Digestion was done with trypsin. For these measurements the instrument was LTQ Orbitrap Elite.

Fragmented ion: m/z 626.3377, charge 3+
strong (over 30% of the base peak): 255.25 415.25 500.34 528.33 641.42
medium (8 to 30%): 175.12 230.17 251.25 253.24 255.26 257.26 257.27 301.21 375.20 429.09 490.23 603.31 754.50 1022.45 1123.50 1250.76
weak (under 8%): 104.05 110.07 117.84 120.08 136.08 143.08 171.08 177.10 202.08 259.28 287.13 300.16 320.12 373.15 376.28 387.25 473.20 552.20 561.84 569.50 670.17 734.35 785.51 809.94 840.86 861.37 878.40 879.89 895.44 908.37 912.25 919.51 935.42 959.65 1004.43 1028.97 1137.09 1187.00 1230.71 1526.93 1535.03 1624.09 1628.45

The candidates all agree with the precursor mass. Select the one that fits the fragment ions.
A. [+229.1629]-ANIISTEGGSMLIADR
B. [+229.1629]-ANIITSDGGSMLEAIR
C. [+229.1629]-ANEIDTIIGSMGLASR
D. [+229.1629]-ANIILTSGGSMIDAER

Best fit: D

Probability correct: 0.99
Ion assignments: 175.12 (y1 +R) | 375.20 (y3 +AE) | 490.23 (y4 +D) | 603.31 (y5 +I) | 734.35 (y6 +M) | 878.40 (y8 +GS) | 935.42 (y9 +G) | 1022.45 (y10 +S) | 1123.50 (y11 +T) | 301.21 (b1 +[+229.1629]-A) | 415.25 (b2 +N) | 528.33 (b3 +I) | 641.42 (b4 +I) | 754.50 (b5 +L) | 287.13 (y2-NH3) | 473.20 (y4-NH3) | 861.37 (y8-NH3) | 1004.43 (y10-H2O) | 387.25 (a2) | 500.34 (a3) | 202.08 (int. SGG) | 300.16 (int. IDA) | 104.05 (imm(M)) | 230.17 (intact tag)